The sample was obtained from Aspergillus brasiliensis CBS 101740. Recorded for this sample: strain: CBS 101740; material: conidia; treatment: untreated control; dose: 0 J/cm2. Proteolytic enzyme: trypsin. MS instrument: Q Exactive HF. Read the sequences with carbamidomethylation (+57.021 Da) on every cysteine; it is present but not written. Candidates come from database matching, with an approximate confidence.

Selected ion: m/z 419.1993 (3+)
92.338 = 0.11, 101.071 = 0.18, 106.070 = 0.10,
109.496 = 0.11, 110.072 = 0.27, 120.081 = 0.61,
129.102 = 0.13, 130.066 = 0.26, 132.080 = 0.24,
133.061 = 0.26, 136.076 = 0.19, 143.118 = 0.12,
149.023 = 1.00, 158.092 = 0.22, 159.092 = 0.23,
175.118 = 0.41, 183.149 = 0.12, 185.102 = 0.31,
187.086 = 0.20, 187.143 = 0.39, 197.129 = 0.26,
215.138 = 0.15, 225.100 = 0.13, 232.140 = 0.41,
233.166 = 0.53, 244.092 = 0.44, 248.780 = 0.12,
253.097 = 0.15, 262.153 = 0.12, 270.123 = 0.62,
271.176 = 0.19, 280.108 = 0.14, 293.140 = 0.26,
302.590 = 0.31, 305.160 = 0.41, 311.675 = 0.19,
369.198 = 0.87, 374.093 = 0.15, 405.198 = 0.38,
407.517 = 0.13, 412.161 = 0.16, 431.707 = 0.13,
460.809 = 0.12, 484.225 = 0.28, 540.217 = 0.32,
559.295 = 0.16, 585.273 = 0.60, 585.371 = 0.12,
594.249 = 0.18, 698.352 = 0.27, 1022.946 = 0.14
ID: QWDQLTDHGR, 99%
PTMs: none | Theoretical neutral mass: 1254.5741 Da | Precursor mass error: +1.5 ppm | Intensity explained: 37% | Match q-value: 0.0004 | Protein: Uncharacterized protein (ASPBRDRAFT_119451, A0A1L9USW0) | Taxon: Aspergillus brasiliensis | Observed mass: 1254.576 Da
What each peak is: 101.071 -> a1, 110.072 -> immonium H, 158.092 -> y1-NH3, 159.092 -> immonium W, 175.118 -> y1, 185.102 -> y3(2+), 232.140 -> y2, 293.140 -> y5(2+), 369.198 -> y3, 405.198 -> y7-NH3(2+), 412.161 -> b3-H2O, 484.225 -> y4, 540.217 -> b4-H2O, 585.273 -> y5, 698.352 -> y6